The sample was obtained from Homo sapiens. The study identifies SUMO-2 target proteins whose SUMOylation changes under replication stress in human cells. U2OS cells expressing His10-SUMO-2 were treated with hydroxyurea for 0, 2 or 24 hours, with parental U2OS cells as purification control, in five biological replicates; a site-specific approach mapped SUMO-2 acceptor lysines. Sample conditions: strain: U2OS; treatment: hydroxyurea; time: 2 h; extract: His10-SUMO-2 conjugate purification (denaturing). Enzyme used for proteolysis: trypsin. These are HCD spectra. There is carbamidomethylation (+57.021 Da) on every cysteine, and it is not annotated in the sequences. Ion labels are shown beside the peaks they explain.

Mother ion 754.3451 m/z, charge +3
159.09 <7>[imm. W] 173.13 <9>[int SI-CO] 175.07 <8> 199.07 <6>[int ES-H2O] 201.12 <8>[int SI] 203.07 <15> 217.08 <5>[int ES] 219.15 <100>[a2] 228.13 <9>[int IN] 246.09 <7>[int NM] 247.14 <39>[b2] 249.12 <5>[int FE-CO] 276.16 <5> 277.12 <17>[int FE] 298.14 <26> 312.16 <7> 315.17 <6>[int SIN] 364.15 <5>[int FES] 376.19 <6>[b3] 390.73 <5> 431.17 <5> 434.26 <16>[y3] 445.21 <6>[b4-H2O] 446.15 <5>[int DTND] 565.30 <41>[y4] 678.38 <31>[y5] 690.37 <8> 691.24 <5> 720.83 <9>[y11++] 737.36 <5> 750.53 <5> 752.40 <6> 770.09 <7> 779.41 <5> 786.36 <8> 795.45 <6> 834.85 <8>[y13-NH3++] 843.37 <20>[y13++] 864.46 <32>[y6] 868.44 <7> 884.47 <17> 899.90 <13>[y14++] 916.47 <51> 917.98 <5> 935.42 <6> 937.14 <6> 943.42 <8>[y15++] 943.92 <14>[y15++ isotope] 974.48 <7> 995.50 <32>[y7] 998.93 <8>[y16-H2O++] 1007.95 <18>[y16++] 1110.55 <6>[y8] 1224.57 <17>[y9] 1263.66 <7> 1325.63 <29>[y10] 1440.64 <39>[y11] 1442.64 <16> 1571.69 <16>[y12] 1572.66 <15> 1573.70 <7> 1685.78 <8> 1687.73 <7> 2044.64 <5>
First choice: VFESINMDTNDMWLMMRK [near certain, 99%]
Mods: none
Chemical formula: C97H153N25O29S4
Calculated mass: 2260.0149 Da
Share of listed intensity explained: 67%
From protein: C1GALT1-specific chaperone 1 (C1GALT1C1, Q96EU7)
Precursor neutral mass: 2260.013 Da